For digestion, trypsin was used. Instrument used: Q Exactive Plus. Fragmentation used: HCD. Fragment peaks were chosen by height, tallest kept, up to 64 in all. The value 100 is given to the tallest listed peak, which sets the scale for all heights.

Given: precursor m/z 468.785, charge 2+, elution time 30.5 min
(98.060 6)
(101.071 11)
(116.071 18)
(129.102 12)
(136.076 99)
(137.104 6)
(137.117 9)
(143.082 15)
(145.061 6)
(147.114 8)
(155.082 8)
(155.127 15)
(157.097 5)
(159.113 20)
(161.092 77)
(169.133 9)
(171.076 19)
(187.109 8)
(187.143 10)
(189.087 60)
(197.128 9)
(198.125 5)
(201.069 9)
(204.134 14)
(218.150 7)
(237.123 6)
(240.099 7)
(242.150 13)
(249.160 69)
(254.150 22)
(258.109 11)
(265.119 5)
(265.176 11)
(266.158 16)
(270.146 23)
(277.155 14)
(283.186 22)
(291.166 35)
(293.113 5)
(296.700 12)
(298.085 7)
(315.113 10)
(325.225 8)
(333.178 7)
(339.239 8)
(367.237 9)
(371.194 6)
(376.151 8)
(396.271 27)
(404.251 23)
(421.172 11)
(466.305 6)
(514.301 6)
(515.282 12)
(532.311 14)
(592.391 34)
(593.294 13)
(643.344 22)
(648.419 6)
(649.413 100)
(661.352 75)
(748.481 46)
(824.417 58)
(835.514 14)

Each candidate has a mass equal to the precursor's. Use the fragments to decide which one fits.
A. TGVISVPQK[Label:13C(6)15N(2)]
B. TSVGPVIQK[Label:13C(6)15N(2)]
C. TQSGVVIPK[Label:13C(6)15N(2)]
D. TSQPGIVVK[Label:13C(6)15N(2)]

TSVGPVIQK[Label:13C(6)15N(2)], candidate B.

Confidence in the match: almost certain
Ion assignments:
Imm-Q 101.071
y1-H2O 137.117
y1 155.127
a2 161.092
b2-H2O 171.076
b2 189.087
int. VGP 254.150
y2-H2O 265.176
y2-NH3 266.158
b3-H2O 270.146
y2 283.186
y5++ 296.700
int. GPVI 367.237
y3 396.271
y5 592.391
y6 649.413
y7 748.481
y8 835.514